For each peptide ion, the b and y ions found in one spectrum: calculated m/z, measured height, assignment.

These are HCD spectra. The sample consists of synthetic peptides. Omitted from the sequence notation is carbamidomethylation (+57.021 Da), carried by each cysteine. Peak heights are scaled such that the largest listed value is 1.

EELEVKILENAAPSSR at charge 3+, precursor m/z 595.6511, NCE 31
* 175.119/0.05 (y1)
* 223.622/0.19 (y4++)
* 259.092/0.16 (b2)
* 259.140/0.02 (y5++)
* 262.151/0.02 (y2)
* 349.183/0.06 (y3)
* 372.177/0.02 (b3)
* 446.236/1.00 (y4)
* 501.219/0.02 (b4)
* 517.273/0.28 (y5)
* 588.310/0.13 (y6)
* 593.333/0.08 (y11++)
* 600.288/0.01 (b5)
* 634.840/0.02 (b11++)
* 642.867/0.07 (y12++)
* 702.353/0.14 (y7)
* 707.388/0.04 (y13++)
* 763.930/0.07 (y14++)
* 831.396/0.08 (y8)
* 841.467/0.02 (b7)
* 944.480/0.10 (y9)
* 1057.564/0.06 (y10)
* 1185.659/0.01 (y11)

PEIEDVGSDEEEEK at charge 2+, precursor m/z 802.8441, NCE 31
* 147.113/0.11 (y1)
* 227.103/1.00 (b2)
* 276.155/0.10 (y2)
* 340.187/0.29 (b3)
* 405.198/0.06 (y3)
* 469.229/0.16 (b4)
* 534.241/0.10 (y4)
* 584.256/0.31 (b5)
* 663.283/0.13 (y5)
* 683.325/0.07 (b6)
* 778.310/0.05 (y6)
* 865.342/0.12 (y7)
* 922.364/0.61 (y8)
* 942.405/0.03 (b9)
* 1021.432/0.25 (y9)
* 1136.459/0.27 (y10)
* 1265.502/0.33 (y11)
* 1378.586/0.30 (y12)
* 1507.628/0.06 (y13)

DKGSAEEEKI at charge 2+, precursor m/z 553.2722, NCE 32
* 132.102/0.19 (y1)
* 244.129/0.36 (b2)
* 260.197/0.36 (y2)
* 301.151/0.10 (b3)
* 388.183/0.09 (b4)
* 389.239/0.16 (y3)
* 459.220/0.05 (b5)
* 487.725/0.12 (b9++)
* 495.759/0.36 (y9++)
* 518.282/0.09 (y4)
* 588.262/0.10 (b6)
* 647.325/0.08 (y5)
* 717.305/0.19 (b7)
* 718.362/0.14 (y6)
* 805.394/0.15 (y7)
* 846.348/0.40 (b8)
* 862.415/1.00 (y8)
* 974.443/0.08 (b9)

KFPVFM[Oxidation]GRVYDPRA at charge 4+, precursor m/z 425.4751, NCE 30
* 276.171/0.04 (b2)
* 343.209/1.00 (y3)
* 373.223/0.07 (b3)
* 409.869/0.03 (y10+++)
* 467.249/0.05 (y8++)
* 472.292/0.16 (b4)
* 540.766/0.06 (y9++)
* 614.301/0.04 (y10++)
* 619.360/0.04 (b5)

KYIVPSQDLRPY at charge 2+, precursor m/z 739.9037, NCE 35
* 182.081/0.02 (y1)
* 279.134/0.07 (y2)
* 292.166/0.08 (b2)
* 405.250/0.14 (b3)
* 435.235/0.03 (y3)
* 488.248/0.05 (y8++)
* 504.318/0.18 (b4)
* 548.319/0.34 (y4)
* 791.405/0.02 (y6)
* 878.437/0.07 (y7)
* 931.488/0.01 (b8)
* 975.489/1.00 (y8)
* 1074.558/0.22 (y9)
* 1187.642/0.19 (y10)
* 1350.705/0.06 (y11)

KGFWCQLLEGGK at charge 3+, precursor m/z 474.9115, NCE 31
* 147.113/0.13 (y1)
* 186.124/0.07 (b2)
* 204.134/0.14 (y2)
* 252.145/0.03 (y5++)
* 261.156/0.63 (y3)
* 333.192/0.10 (b3)
* 340.155/0.06 (b5++)
* 390.198/0.57 (y4)
* 404.184/0.01 (b6++)
* 503.282/1.00 (y5)
* 519.271/0.25 (b4)
* 616.366/0.44 (y6)
* 679.302/0.24 (b5)
* 744.425/0.09 (y7)
* 807.361/0.37 (b6)
* 920.445/0.13 (b7)

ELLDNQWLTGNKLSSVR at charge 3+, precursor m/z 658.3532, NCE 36
* 175.119/0.25 (y1)
* 243.134/0.35 (b2)
* 274.187/0.04 (y2)
* 361.219/0.04 (y3)
* 402.240/0.03 (y7++)
* 430.751/0.02 (y8++)
* 448.251/0.48 (y4)
* 481.275/0.27 (y9++)
* 537.817/0.18 (y10++)
* 561.336/0.48 (y5)
* 630.857/0.28 (y11++)
* 689.430/0.13 (y6)
* 751.907/0.11 (y13++)
* 803.473/0.10 (y7)
* 809.421/0.17 (y14++)
* 860.495/0.66 (y8)
* 865.963/0.10 (y15++)
* 961.543/1.00 (y9)
* 1074.627/0.64 (y10)
* 1260.706/0.28 (y11)

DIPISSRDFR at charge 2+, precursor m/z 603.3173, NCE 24
* 175.119/0.02 (y1)
* 322.187/1.00 (y2)
* 489.262/0.18 (y8++)
* 545.804/0.52 (y9++)
* 769.420/0.04 (b7)
* 884.447/0.66 (b8)

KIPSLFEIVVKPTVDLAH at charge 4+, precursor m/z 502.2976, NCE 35
* 156.077/1.00 (y1)
* 227.114/0.15 (y2)
* 242.186/0.09 (b2)
* 270.181/0.03 (b5++)
* 339.239/0.02 (b3)
* 340.198/0.10 (y3)
* 360.213/0.02 (y10+++)
* 376.701/0.17 (y7++)
* 426.271/0.09 (b4)
* 440.748/0.27 (y8++)
* 455.225/0.11 (y4)
* 490.282/0.12 (y9++)
* 539.355/0.39 (b5)
* 539.816/0.30 (y10++)
* 554.293/0.04 (y5)
* 596.358/0.28 (y11++)
* 655.341/0.06 (y6)
* 660.880/0.15 (y12++)
* 686.424/0.12 (b6)
* 752.394/0.81 (y7)
* 815.466/0.24 (b7)
* 880.489/0.11 (y8)
* 928.550/0.04 (b8)
* 979.557/0.08 (y9)
* 1078.625/0.03 (y10)

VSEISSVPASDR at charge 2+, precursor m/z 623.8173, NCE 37
* 175.119/0.28 (y1)
* 187.108/0.13 (b2)
* 290.146/0.02 (y2)
* 316.150/0.17 (b3)
* 377.178/0.03 (y3)
* 429.234/0.03 (b4)
* 448.215/0.03 (y4)
* 516.266/0.01 (b5)
* 545.268/0.99 (y5)
* 644.336/0.15 (y6)
* 731.368/0.34 (y7)
* 818.400/1.00 (y8)
* 931.484/0.27 (y9)
* 1060.527/0.09 (y10)
* 1147.559/0.08 (y11)

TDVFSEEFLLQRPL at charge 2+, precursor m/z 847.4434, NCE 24
* 217.082/0.26 (b2)
* 229.155/1.00 (y2)
* 316.150/0.71 (b3)
* 385.256/0.89 (y3)
* 463.219/0.22 (b4)
* 513.314/0.78 (y4)
* 550.251/0.13 (b5)
* 616.338/0.02 (y10++)
* 626.398/0.90 (y5)
* 679.293/0.10 (b6)
* 689.872/0.08 (y11++)
* 733.370/0.48 (b12++)
* 739.482/0.45 (y6)
* 781.896/0.01 (b13++)
* 808.336/0.21 (b7)
* 886.551/0.42 (y7)
* 955.404/0.25 (b8)
* 1015.594/0.39 (y8)
* 1068.488/0.36 (b9)
* 1144.636/0.28 (y9)
* 1181.573/0.21 (b10)
* 1231.668/0.63 (y10)
* 1309.631/0.10 (b11)
* 1378.737/0.39 (y11)
* 1465.732/0.62 (b12)
* 1477.805/0.03 (y12)

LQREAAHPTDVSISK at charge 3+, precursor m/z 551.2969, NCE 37
* 147.113/0.24 (y1)
* 234.145/0.36 (y2)
* 242.150/0.04 (b2)
* 347.229/0.05 (y3)
* 398.251/0.05 (b3)
* 403.717/0.15 (b7++)
* 423.732/0.19 (y8++)
* 434.261/0.13 (y4)
* 452.243/0.02 (b8++)
* 502.767/0.08 (b9++)
* 527.294/0.02 (b4)
* 533.329/0.13 (y5)
* 560.281/0.57 (b10++)
* 598.331/0.10 (b5)
* 609.815/0.19 (b11++)
* 648.356/0.14 (y6)
* 653.331/0.21 (b12++)
* 669.368/0.75 (b6)
* 749.404/0.27 (y7)
* 806.427/1.00 (b7)
* 846.457/0.24 (y8)
* 1119.554/0.02 (b10)